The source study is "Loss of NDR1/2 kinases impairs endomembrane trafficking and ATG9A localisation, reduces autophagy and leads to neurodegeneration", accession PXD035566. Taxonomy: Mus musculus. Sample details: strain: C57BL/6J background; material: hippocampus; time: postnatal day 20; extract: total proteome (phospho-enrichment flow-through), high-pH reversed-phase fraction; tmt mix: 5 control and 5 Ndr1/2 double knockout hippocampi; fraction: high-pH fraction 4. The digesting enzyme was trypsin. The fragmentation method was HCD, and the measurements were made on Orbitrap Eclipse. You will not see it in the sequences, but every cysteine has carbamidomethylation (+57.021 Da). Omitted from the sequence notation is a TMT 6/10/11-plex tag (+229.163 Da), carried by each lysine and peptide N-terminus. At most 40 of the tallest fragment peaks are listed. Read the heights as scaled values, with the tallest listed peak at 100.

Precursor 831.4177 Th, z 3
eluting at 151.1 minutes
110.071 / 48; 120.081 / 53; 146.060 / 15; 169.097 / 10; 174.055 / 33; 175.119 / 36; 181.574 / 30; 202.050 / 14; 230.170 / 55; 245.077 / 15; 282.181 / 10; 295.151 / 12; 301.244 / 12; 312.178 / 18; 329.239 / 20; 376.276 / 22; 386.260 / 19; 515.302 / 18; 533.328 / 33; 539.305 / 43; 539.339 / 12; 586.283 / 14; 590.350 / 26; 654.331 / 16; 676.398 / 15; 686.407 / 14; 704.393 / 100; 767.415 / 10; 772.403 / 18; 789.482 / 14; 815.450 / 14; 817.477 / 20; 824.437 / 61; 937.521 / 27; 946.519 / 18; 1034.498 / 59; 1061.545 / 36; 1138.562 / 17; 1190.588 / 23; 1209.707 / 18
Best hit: VGFGNLEDEFW(+31.99)LGLDNIHR
Match confidence: probable
Alternative assignments: n/a
Modified residues: dioxidation on W11; Theoretical neutral mass: 2491.2335 Da; Precursor mass error: -0.9 ppm; Explained intensity: 71%; Bonds covered: 16 of 18; Protein: Tenascin-R (Tnr, Q8BYI9); Protein positions: 1199-1217; Neutral mass: 2491.231 Da
Matched peaks: 110.071 = imm. H | 120.081 = imm. F | 175.119 = y1 | 230.170 = cleaved tag | 245.077 = internal ED | 295.151 = y2-NH3 | 301.244 = a1 | 312.178 = y2 | 329.239 = b1 | 386.260 = b2 | 533.328 = b3 | 539.305 = y4 | 590.350 = b4 | 654.331 = y5 | 676.398 = a5 | 704.393 = b5 | 767.415 = y6 | 789.482 = a6 | 817.477 = b6 | 824.437 = y7 | 937.521 = y8 | 946.519 = b7 | 1061.545 = b8 | 1138.562 = y9-NH3 | 1190.588 = b9